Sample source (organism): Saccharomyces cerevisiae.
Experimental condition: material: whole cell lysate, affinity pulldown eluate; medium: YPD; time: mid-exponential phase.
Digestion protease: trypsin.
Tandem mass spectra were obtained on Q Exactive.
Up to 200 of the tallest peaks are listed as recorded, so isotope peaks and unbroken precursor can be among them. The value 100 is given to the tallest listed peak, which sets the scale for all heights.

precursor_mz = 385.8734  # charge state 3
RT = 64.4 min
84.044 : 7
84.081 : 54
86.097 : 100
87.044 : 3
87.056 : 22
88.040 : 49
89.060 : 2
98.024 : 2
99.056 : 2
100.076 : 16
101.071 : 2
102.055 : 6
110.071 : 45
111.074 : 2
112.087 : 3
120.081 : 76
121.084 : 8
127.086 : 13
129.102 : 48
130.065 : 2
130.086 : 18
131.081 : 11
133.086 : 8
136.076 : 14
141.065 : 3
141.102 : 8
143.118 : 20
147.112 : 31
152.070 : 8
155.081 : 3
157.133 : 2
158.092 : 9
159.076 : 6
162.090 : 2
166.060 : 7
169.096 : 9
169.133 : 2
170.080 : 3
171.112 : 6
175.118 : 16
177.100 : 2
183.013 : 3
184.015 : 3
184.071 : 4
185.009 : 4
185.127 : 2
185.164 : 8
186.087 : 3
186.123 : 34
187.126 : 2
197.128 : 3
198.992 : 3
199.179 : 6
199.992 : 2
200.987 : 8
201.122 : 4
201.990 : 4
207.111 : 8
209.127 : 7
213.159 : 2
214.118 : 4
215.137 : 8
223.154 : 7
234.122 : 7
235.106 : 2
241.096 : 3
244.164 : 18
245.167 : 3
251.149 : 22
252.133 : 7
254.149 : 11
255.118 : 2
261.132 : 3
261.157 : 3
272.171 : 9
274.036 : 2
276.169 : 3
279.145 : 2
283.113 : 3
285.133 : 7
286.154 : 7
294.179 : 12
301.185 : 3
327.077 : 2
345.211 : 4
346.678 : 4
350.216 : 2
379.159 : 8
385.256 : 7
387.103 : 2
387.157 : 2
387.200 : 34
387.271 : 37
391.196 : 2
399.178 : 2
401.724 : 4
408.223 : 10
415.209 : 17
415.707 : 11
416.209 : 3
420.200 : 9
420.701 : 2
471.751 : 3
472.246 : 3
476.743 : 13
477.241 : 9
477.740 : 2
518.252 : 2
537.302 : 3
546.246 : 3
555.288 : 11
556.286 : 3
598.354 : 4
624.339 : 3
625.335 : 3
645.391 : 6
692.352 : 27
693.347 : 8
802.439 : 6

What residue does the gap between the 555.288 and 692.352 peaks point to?
Taking the difference yields 137.064, in agreement with histidine (H), residue mass 137.059.

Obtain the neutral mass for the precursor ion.
From (m/z − 1.00728) × 3 we get 1154.598 Da.

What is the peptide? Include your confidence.
NVLHHFNFK - 99%

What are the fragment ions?
mz,ion
84.081,imm(K-NH3)
86.097,imm(L/I)
87.056,a1
110.071,imm(H)
111.074,imm(H)+i
120.081,imm(F)
121.084,imm(F)+i
129.102,y1-H2O
130.086,y1-NH3
147.112,y1
185.164,int VL-CO
186.123,a2
187.126,a2+i
213.159,int VL
214.118,b2
223.154,int LH-CO
251.149,int LH
276.169,y2-H2O
285.133,int HF
294.179,y2
346.678,y5^2
350.216,int VLH
391.196,y3-NH3
399.178,int HFN
408.223,y3
415.209,y6^2
415.707,y6^2+i
416.209,y6^2+2i
471.751,y7^2
546.246,int HFNF
555.288,y4
556.286,y4+i
692.352,y5

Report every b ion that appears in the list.
b2.

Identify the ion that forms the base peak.
The peak at m/z 86.097 is assigned to imm(L/I), which represents the immonium ion of leucine or isoleucine.